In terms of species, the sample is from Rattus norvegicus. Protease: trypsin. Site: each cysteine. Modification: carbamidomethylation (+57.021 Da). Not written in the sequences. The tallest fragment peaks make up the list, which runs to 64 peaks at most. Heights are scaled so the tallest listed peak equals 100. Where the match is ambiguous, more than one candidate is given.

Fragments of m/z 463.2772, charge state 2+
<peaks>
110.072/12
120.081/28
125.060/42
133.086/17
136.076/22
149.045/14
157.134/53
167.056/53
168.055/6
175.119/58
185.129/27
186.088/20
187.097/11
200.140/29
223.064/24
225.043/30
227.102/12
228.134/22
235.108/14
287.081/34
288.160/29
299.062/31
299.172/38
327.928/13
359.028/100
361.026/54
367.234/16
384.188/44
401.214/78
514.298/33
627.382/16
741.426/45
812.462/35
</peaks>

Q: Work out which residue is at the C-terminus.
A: The residue is arginine (R).

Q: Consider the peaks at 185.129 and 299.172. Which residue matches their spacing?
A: Gap: 114.043 | Match: asparagine (N) | Residue mass: 114.043

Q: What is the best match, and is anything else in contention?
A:
- IANLIPER (almost certain)

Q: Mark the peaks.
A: y1 = 175.119, y3 = 401.214, y4 = 514.298, y5 = 627.382, y6 = 741.426, y7 = 812.462, b2 = 185.129, b3 = 299.172, y3-NH3 = 384.188, a2 = 157.134, int(AN) = 186.088, int(NL-CO) = 200.140, int(PE) = 227.102, int(NL) = 228.134

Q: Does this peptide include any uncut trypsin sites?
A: None.